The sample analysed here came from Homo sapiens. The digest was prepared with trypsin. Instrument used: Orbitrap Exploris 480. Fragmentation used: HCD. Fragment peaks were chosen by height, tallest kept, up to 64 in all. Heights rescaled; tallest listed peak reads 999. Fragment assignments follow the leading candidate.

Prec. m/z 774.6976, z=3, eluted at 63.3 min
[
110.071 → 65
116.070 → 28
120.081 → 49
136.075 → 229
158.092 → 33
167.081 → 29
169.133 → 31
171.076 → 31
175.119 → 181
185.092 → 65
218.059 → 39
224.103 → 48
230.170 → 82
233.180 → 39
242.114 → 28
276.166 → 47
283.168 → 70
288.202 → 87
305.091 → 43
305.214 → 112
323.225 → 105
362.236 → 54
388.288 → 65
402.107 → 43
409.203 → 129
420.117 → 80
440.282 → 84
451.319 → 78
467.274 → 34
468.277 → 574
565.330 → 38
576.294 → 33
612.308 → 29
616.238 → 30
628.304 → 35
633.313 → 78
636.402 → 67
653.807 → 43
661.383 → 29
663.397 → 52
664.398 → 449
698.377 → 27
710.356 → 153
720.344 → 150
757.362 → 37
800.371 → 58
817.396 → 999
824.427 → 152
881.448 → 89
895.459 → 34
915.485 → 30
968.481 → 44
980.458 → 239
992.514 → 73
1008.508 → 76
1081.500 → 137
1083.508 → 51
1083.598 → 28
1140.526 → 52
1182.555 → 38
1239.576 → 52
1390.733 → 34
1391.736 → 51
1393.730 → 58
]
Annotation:
* 136.075 = imm Y
* 158.092 = y1-NH3
* 167.081 = PS-H2O internal
* 175.119 = y1
* 185.092 = PS internal
* 218.059 = C[Carbamidomethyl]G internal
* 224.103 = PSG-H2O internal
* 242.114 = PSG internal
* 288.202 = y2
* 305.091 = C[Carbamidomethyl]GS internal
* 305.214 = whole tag
* 409.203 = y7++
* 420.117 = C[Carbamidomethyl]GSD internal
* 440.282 = a1
* 468.277 = b1
* 565.330 = b2
* 576.294 = y4
* 616.238 = PVC[Carbamidomethyl]GSD internal
* 633.313 = y5
* 636.402 = a3
* 664.398 = b3
* 720.344 = y6
* 800.371 = y7-NH3
* 817.396 = y7
* 824.427 = b4
* 881.448 = b5
* 968.481 = b6
* 980.458 = y8
* 1081.500 = y9
* 1083.508 = b7
* 1140.526 = b8
* 1182.555 = y10
* 1239.576 = y11
Hits:
#1 [TMTpro]-YPVC[Carbamidomethyl]GSDGTTYPSGC[Carbamidomethyl]QLR (high)
Modifications: a TMTpro tag on the N-terminus, carbamidomethylation on C4 and carbamidomethylation on C15 | Elemental formula: C92[13C]7H153N25[15N]2O33S2 | Error: -1.3 ppm | Explained intensity: 74% | Protein: Insulin-like growth factor-binding protein 7 (IGFBP7, Q16270) | Organism: Homo sapiens | Order taken from the database: C15-Q16